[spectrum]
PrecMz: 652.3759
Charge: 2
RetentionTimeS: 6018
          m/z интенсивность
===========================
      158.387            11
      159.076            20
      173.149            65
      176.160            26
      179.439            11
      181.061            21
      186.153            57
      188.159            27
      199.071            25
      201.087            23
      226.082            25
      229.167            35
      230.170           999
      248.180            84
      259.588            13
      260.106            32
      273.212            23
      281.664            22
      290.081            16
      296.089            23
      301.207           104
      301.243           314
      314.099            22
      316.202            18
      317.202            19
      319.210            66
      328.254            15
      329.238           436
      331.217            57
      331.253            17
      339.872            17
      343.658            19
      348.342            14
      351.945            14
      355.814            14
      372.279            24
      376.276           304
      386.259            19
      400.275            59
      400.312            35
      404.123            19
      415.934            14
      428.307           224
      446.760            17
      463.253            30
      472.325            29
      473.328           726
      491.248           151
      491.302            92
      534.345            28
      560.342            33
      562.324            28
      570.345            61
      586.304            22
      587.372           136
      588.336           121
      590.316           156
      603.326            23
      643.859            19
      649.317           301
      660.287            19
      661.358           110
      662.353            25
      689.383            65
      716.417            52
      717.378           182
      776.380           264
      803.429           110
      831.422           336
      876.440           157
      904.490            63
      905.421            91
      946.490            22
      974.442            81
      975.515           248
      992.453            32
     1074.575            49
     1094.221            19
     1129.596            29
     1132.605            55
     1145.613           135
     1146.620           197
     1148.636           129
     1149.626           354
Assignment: [+229.1629]-VVC[+57.0215]ENPK[+229.1629]
Chance of being right: 99%
PTMs: a TMT 6/10/11-plex tag on the N-terminus, carbamidomethylation on C3 and a TMT 6/10/11-plex tag on K7; Chemical formula: C51[13C]8H100N12[15N]2O16S; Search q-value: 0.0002; From protein: Protein THEMIS2 (THEMIS2, Q5TEJ8); Location: 60-66; Measured neutral mass: 1302.737 Da; Order taken from the database: none
Ion assignments: 376.276: y1, 473.328: y2, 587.372: y3, 716.417: y4, 876.440: y5, 975.515: y6, 329.238: b1, 428.307: b2, 588.336: b3, 717.378: b4, 831.422: b5, 570.345: y3-NH3, 301.243: a1, 400.312: a2, 560.342: a3, 689.383: a4, 803.429: a5, 643.859: p-NH3++, 260.106: internal VC[+57.0215], 290.081: internal C[+57.0215]E, 404.123: internal C[+57.0215]EN, 230.170: intact tag

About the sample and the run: The sample was prepared from Homo sapiens. For digestion, trypsin was used. Note that the data were acquired on Q Exactive with HCD fragmentation.